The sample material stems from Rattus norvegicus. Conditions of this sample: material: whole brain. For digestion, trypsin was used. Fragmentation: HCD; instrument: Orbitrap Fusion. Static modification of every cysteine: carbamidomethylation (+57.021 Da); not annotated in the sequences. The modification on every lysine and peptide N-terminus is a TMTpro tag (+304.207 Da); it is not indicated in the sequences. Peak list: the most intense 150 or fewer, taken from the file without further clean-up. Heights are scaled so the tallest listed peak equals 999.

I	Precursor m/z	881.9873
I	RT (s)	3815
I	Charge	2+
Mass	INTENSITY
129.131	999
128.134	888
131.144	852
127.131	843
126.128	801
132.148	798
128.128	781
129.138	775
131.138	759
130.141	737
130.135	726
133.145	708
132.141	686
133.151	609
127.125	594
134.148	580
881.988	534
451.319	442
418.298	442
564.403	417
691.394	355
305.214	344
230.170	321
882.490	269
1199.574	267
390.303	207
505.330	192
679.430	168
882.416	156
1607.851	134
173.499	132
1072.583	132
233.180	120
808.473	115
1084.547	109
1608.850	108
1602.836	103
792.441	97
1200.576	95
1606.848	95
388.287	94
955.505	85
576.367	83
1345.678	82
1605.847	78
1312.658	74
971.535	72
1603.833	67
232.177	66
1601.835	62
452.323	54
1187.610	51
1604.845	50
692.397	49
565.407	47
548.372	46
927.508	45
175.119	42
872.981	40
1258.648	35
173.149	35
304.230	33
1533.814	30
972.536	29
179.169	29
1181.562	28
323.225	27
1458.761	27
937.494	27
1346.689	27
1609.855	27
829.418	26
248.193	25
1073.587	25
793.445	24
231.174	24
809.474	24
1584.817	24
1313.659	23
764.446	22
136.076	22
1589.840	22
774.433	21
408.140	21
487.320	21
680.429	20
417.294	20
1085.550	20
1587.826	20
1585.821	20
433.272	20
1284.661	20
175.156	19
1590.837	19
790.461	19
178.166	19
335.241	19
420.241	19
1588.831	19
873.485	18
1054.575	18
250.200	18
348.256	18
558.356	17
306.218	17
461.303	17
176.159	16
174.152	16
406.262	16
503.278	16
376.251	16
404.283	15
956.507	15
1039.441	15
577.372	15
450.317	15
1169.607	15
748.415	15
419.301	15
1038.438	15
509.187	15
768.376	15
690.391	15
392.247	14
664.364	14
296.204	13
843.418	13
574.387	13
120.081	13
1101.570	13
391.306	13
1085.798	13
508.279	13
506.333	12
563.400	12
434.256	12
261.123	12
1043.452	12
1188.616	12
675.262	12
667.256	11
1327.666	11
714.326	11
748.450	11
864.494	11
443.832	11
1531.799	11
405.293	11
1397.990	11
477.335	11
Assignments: 126.128 [reporter ion], 127.125 [reporter ion], 127.131 [reporter ion], 128.128 [reporter ion], 128.134 [reporter ion], 129.131 [reporter ion], 129.138 [reporter ion], 130.135 [reporter ion], 130.141 [reporter ion], 131.138 [reporter ion], 131.144 [reporter ion], 132.141 [reporter ion], 132.148 [reporter ion], 133.145 [reporter ion], 133.151 [reporter ion], 134.148 [reporter ion], 136.076 [immonium Y], 305.214 [whole tag], 306.218 [whole tag 13C], 390.303 [a1+], 391.306 [a1+ 13C], 408.140 [internal YED], 418.298 [b1+], 419.301 [b1+ 13C], 451.319 [y1+], 452.323 [y1+ 13C], 477.335 [a2+], 487.320 [b2-H2O+], 505.330 [b2+], 506.333 [b2+ 13C], 509.187 [internal DTYE], 548.372 [a3+], 558.356 [b3-H2O+], 564.403 [y2+], 565.407 [y2+ 13C], 576.367 [b3+], 577.372 [b3+ 13C], 679.430 [y3+], 680.429 [y3+ 13C], 691.394 [b4+], 692.397 [b4+ 13C], 764.446 [a5+], 774.433 [b5-H2O+], 790.461 [y4-H2O+], 792.441 [b5+], 793.445 [b5+ 13C], 808.473 [y4+], 809.474 [y4+ 13C], 872.981 [precursor-H2O++], 873.485 [precursor-H2O++ 13C], 881.988 [precursor++], 882.490 [precursor++ 13C], 927.508 [a6+], 937.494 [b6-H2O+], 955.505 [b6+], 956.507 [b6+ 13C], 971.535 [y5+], 972.536 [y5+ 13C], 1054.575 [y6-H2O+], 1072.583 [y6+], 1073.587 [y6+ 13C], 1084.547 [b7+], 1085.550 [b7+ 13C], 1169.607 [y7-H2O+], 1181.562 [b8-H2O+], 1187.610 [y7+], 1188.616 [y7+ 13C], 1199.574 [b8+], 1200.576 [b8+ 13C], 1258.648 [y8+], 1284.661 [a9+], 1312.658 [b9+], 1313.659 [b9+ 13C], 1327.666 [y9-H2O+], 1345.678 [y9+], 1346.689 [y9+ 13C]
ID: LSADTYEDLK (99%)
Modifications: only the fixed ones; Formula: C66[13C]14H129N13[15N]4O26; Backbone bonds with an ion: 9 of 9; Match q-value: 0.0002; Species: Rattus norvegicus; Residues whose order the peaks leave open: none